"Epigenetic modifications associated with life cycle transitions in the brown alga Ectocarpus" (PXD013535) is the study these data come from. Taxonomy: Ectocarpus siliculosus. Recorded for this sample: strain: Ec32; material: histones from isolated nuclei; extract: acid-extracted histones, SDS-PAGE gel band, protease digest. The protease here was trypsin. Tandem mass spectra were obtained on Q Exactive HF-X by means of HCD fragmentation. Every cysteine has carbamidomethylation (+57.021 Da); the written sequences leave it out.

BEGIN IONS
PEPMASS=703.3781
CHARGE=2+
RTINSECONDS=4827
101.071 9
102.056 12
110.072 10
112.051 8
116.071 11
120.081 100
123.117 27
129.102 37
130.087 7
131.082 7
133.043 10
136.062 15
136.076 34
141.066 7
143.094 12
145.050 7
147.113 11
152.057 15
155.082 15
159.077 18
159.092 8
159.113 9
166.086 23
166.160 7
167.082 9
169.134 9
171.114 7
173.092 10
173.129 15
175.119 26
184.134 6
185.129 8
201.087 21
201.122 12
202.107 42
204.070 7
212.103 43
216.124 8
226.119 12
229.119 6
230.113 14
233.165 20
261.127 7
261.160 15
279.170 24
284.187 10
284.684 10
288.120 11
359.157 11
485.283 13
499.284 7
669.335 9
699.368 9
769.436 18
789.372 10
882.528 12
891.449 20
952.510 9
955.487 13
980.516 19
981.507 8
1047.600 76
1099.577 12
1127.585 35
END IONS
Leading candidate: ASAEPGRPTLFLF
Chance of being right: 99%
Modified residues: none | Precursor error: +1.1 ppm | Explained intensity: 40% | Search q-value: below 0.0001 | Protein's organism: Ectocarpus siliculosus
Peak labels: 166.086: y1, 279.170: y2, 1047.600: y9, 159.077: b2, 230.113: b3, 359.157: b4, 669.335: b7, 980.516: b10, 1127.585: b11, 261.160: y2-H2O, 141.066: b2-H2O, 212.103: b3-H2O, 131.082: a2, 288.120: SAE internal, 102.056: imm E, 120.081: imm F